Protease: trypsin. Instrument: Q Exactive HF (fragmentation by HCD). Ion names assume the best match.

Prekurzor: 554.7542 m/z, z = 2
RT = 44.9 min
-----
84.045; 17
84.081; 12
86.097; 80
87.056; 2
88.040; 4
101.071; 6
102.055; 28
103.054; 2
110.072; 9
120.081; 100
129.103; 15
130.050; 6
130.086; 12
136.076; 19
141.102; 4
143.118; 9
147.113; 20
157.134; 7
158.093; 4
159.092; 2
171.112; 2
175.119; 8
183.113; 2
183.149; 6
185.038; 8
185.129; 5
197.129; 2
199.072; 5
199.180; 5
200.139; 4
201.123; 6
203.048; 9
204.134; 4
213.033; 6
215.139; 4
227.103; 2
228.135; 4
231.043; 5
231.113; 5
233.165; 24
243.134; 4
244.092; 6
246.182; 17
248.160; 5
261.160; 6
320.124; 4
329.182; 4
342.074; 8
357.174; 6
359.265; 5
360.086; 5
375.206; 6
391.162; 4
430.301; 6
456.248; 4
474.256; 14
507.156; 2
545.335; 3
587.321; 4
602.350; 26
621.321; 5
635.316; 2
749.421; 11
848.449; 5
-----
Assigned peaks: 147.113: y(1), 246.182: y(2), 359.265: y(3), 430.301: y(4), 545.335: y(5), 602.350: y(6), 749.421: y(7), 375.206: y(7)++, 231.043: b(2), 360.086: b(3), 507.156: b(4), 129.103: y(1)-H2O, 130.086: y(1)-NH3, 213.033: b(2)-H2O, 342.074: b(3)-H2O, 203.048: a(2), 157.134: internal AI-CO, 185.129: internal AI, 244.092: internal GDA, 320.124: internal FGD, 357.174: internal GDAI, 391.162: internal FGDA, 84.045: imm E-H2O, 84.081: imm K-NH3, 86.097: imm L/I, 88.040: imm D, 102.055: imm E, 120.081: imm F
Candidates:
1. C(+39.99)SEFGDAIVK 0.75
Measured neutral mass: 1107.494 Da